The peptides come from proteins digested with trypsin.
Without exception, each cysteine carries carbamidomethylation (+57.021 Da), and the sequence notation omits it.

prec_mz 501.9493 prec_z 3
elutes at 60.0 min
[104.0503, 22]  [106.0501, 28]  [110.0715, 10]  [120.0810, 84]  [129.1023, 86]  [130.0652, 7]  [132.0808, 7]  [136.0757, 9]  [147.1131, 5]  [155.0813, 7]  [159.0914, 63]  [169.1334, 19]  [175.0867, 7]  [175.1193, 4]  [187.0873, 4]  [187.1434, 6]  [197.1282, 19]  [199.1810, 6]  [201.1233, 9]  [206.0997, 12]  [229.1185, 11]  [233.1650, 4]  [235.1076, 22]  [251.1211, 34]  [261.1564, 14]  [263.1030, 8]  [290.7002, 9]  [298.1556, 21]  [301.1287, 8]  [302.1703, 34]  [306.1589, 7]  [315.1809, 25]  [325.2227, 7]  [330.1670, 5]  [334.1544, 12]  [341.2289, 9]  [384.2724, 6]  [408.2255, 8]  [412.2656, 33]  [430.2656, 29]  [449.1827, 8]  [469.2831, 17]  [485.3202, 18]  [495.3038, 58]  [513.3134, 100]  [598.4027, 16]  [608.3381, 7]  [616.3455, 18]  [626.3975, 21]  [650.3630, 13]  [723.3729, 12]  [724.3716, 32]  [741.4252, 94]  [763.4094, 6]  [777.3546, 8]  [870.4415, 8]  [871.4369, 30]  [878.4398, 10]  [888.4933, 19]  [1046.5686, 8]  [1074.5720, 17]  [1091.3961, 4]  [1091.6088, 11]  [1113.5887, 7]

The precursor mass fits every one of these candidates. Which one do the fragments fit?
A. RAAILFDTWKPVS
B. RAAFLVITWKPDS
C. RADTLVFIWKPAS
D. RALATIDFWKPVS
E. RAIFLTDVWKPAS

Pick D, RALATIDFWKPVS. b and y ions matched in the spectrum: 8 for A, 1 for B, 1 for C, 14 for D and 2 for E.

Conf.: 99%
Annotated peaks: {"513.31": "b5", "741.43": "b7", "120.08": "F immonium", "159.09": "W immonium", "495.30": "b5-H2O", "302.17": "y3", "412.27": "b4", "430.27": "y4", "106.05": "y1", "315.18": "int. WK", "235.11": "int. DF-CO", "626.40": "b6", "169.13": "int. PV-CO", "197.13": "int. PV", "888.49": "b8", "485.32": "a5", "616.35": "y5", "1074.57": "b9", "598.40": "a6", "650.36": "b11 2+", "334.15": "int. FW", "229.12": "int. ID", "878.44": "y7", "201.12": "int. ID-CO", "341.23": "b3", "449.18": "int. DFW", "263.10": "int. DF", "325.22": "int. KPV", "306.16": "int. FW-CO", "763.41": "y6", "384.27": "a4", "330.17": "int. TID"}